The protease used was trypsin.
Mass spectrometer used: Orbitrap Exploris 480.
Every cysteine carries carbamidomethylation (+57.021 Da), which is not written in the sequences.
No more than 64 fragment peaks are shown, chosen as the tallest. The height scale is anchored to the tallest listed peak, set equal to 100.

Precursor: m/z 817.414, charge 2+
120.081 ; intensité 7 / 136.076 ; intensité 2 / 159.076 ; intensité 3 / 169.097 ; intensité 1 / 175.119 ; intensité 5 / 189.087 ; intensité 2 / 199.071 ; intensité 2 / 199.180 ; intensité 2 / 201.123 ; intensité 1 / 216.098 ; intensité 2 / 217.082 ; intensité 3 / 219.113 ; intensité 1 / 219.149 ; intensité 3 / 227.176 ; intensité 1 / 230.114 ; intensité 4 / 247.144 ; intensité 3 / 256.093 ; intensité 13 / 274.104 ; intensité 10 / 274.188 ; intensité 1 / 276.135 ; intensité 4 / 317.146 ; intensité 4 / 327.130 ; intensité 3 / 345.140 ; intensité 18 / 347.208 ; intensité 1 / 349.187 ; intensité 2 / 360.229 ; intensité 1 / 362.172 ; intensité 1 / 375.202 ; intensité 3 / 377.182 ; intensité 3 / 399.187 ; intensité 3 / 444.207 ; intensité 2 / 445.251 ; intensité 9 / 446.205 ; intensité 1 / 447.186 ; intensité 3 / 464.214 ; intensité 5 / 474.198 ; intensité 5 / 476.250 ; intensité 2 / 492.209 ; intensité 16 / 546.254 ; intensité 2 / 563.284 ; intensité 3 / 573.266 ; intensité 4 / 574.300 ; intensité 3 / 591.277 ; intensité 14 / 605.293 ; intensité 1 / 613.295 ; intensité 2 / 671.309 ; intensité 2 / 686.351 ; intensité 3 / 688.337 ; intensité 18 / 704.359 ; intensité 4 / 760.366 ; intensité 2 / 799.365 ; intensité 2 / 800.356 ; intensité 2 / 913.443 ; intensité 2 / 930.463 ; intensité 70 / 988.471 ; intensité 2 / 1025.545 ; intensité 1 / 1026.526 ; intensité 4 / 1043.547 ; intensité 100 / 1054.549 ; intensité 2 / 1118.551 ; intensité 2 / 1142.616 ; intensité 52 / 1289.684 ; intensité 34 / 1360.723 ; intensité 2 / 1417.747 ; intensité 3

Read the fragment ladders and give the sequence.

Precursor m/z 817.414, charge 2+, neutral mass 1632.813 Da.

y series | from C-terminus | start H2O + H+ (19.018):
y1 175.119: +156.101 = R
y2 274.188: +99.069 = V
y4 445.251: +171.063 = possibly G + N (order not shown)
y5 574.300: +129.049 = E
y6 688.337: +114.037 = N
y8 930.463: +242.126 = possibly E + L/I, or K + N (order not shown)
y9 1043.547: +113.084 = L/I
y10 1142.616: +99.069 = V
y11 1289.684: +147.068 = F
y12 1360.723: +71.039 = A
y13 1417.747: +57.024 = G
What is left from the last y ion to MH+: 216.07 = possibly D + T, or E + S (order not shown)

b series read N-terminus first; origin at a proton (1.007):
b2 217.082: +216.075 = possibly D + T, or E + S (order not shown)
b3 274.104: +57.022 = G
b4 345.140: +71.036 = A
b5 492.209: +147.069 = F
b6 591.277: +99.068 = V
b7 704.359: +113.082 = L/I

Result: [216.075]GAFVL[242.126]NE[171.063]VR, incomplete where a mass is shown. Any L could be I.

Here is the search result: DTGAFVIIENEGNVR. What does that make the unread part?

Gap 216.075 -> DT (216.075)
Gap 242.126 -> IE (242.127)
Gap 171.063 -> GN (171.064)
Whole peptide: calculated 1632.811 Da, measured 1632.813.

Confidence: secure
Fragment annotation: y9+ 1043.547 | y8+ 930.463 | y10+ 1142.616 | y11+ 1289.684 | b4+ 345.140 | y6+ 688.337 | b5+ 492.209 | b6+ 591.277 | b3-H2O+ 256.093 | b3+ 274.104 | y4+ 445.251 | immonium F 120.081 | y1+ 175.119 | a5+ 464.214 | b5-H2O+ 474.198 | y9-NH3+ 1026.526 | b6-H2O+ 573.266 | int. TGA 230.114 | int. GAF 276.135 | a4+ 317.146 | b7+ 704.359 | y13+ 1417.747 | y5+ 574.300 | b2+ 217.082 | a6+ 563.284 | int. TGAF 377.182 | int. FV 247.144 | int. GAFV 375.202 | int. FV-CO 219.149 | b4-H2O+ 327.130 | int. TG 159.076 | b7-H2O+ 686.351 | y7-H2O+ 799.365 | y7-NH3+ 800.356 | b2-H2O+ 199.071 | y12+ 1360.723 | y8-NH3+ 913.443 | int. II-CO 199.180 | y6-NH3+ 671.309 | a2+ 189.087 | y9-H2O+ 1025.545 | int. AF 219.113 | int. FVI 360.229 | y2+ 274.188 | int. II 227.176